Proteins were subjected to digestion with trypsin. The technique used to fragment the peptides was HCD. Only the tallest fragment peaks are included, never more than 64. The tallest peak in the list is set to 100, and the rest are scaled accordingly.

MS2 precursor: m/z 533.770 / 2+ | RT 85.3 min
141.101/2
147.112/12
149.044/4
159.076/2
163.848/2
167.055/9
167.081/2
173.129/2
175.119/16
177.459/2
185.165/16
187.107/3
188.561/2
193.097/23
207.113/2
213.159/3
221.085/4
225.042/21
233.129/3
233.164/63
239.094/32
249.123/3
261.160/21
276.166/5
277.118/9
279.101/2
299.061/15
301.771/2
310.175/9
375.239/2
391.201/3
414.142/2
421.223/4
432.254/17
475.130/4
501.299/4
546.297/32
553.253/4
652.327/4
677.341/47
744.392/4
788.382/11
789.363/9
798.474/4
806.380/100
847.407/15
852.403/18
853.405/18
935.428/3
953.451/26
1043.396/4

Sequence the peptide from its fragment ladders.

The precursor m/z of 533.770 at charge 2+ translates to a neutral mass of 1065.525 Da.

y series, C-terminal end first, starting from the mass of water plus a proton (19.018):
y1 175.119: +156.101 = R
y2 276.166: +101.047 = T
y3 375.239: +99.073 = V
y4 432.254: +57.015 = G
y5 546.297: +114.043 = N
y6 677.341: +131.044 = M
y7 806.380: +129.039 = E
y8 953.451: +147.071 = F
From the final y ion to the full peptide (MH+): 113.08 = L/I

Record: peptide LFEMNGVTR, matched; mass 1065.528 Da, calculated. Telling L from I takes more than these masses.

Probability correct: 99%
Annotation:
y1	175.119
y2	276.166
y3	375.239
y4	432.254
y5	546.297
y6	677.341
y7	806.380
y8	953.451
b2	261.160
y7-18	788.382
y7-17	789.363
y8-18	935.428
a2	233.164
internal FE-28	249.123
internal FE	277.118